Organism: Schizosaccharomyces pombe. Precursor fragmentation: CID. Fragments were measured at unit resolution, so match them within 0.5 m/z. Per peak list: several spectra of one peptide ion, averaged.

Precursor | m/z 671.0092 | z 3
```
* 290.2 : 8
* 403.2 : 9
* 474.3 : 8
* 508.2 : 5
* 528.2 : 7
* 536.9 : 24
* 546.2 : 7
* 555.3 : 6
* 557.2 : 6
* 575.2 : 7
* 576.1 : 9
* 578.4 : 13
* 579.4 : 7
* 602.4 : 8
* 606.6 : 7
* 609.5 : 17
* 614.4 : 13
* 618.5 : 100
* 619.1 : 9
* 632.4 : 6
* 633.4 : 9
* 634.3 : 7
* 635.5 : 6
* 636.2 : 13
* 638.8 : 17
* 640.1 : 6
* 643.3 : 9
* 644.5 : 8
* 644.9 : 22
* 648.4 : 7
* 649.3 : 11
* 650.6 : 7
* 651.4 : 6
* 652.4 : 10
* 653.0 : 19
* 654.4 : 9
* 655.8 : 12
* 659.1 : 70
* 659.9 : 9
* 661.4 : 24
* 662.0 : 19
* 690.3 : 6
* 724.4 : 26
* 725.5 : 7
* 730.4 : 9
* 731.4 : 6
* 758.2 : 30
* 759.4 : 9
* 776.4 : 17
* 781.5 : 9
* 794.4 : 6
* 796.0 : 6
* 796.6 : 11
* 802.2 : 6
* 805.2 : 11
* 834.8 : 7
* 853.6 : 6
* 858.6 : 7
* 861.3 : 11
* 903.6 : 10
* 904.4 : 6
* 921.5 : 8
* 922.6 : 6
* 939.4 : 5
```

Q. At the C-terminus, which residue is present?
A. R (arginine).

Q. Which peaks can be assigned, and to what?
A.
290.2	y2
403.2	y3
474.3	y4
602.4	y5
730.4	y6
508.2	y9++
536.9	y10++
618.5	y11++
724.4	y13++
776.4	b7
939.4	b8
805.2	b15++
861.3	b16++
546.2	b5-H2O
921.5	b8-H2O
922.6	b8-H2O isotope

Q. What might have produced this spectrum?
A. EAYSLLVYGDGLQQALDR
Reliability: 99%
Close rivals: none found

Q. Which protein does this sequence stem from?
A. Uncharacterized protein C663.15c (SPCC663.15c, O74521), residues 184 to 201.

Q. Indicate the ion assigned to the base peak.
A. Ion y11++ is the peak at m/z 618.5: the last 11 residues (YGDGLQQALDR), charge 2+.

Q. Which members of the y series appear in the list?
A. y2, y3, y4, y5, y6, y9, y10, y11 and y13.